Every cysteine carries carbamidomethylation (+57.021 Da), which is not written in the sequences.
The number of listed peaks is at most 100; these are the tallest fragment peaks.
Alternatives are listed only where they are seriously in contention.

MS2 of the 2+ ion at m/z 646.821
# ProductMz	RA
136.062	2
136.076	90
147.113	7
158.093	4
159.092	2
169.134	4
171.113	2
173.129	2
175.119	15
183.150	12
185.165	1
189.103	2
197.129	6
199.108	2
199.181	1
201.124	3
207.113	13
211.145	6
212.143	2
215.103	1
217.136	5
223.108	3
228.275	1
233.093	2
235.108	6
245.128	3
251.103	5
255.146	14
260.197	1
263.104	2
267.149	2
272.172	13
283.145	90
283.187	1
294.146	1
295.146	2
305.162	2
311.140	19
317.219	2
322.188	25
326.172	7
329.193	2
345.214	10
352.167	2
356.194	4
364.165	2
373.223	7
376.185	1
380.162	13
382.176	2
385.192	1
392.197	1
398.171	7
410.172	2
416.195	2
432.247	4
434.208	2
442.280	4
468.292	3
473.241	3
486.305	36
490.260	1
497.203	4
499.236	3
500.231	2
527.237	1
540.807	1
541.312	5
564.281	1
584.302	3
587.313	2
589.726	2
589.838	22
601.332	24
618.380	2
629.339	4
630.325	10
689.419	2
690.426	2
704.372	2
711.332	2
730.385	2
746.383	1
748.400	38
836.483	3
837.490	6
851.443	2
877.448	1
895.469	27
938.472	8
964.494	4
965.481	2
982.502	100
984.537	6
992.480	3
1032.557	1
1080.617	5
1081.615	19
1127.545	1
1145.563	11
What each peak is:
| m/z | ion |
|---|---|
| 175.119 | y1+ +R |
| 272.172 | y2+ +P |
| 373.223 | y3+ +T |
| 486.305 | y4+ +L |
| 601.332 | y5+ +D |
| 748.400 | y6+ +F |
| 895.469 | y7+ +F |
| 982.502 | y8+ +S |
| 1145.563 | y9+ +Y |
| 311.140 | b2+ +FY |
| 398.171 | b3+ +S |
| 158.093 | y1-NH3+ |
| 255.146 | y2-NH3+ |
| 356.194 | y3-NH3+ |
| 468.292 | y4-H2O+ |
| 584.302 | y5-NH3+ |
| 730.385 | y6-H2O+ |
| 964.494 | y8-H2O+ |
| 965.481 | y8-NH3+ |
| 1127.545 | y9-H2O+ |
| 564.281 | y9-H2O++ |
| 380.162 | b3-H2O+ |
| 283.145 | a2+ |
| 171.113 | int. TP-CO |
| 199.108 | int. TP |
| 207.113 | int. SF-CO |
| 223.108 | int. YS-CO |
| 233.093 | int. YS-H2O |
| 235.108 | int. SF |
| 251.103 | int. YS |
| 263.104 | int. FD |
| 267.149 | int. FF-CO |
| 295.146 | int. FF |
| 364.165 | int. SFF-H2O |
| 376.185 | int. FDL |
| 382.176 | int. SFF |
| 410.172 | int. FFD |
| 497.203 | int. SFFD |
| 136.076 | Y immonium |
Top candidate: FYSFFDLTPR [firm, 99%]
Modified residues: none
Molecular formula: C64H85N13O16
Matched intensity: 70%
Bonds covered: 9 of 9
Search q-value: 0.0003
Neutral mass: 1291.627 Da
Another precursor seems to contribute: LPPFFASTLGIK/2 at m/z 645.88, with y1+ 147.113, b2+ 211.145, y2+ 260.197, y3+ 317.219, y6+ 618.380, y7+ 689.419, y10+ 1080.617

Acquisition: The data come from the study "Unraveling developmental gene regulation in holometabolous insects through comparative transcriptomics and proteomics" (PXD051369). The sample is from Bombyx mori. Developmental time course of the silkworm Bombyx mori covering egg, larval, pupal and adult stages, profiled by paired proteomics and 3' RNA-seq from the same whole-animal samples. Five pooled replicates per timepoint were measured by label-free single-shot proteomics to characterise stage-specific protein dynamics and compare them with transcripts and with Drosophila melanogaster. The sample: material: whole animal; time: pupa, day 3 post-pupation; stage: pupa. Protein digestion was performed with trypsin. How were the spectra acquired? On Orbitrap Exploris 480, using HCD.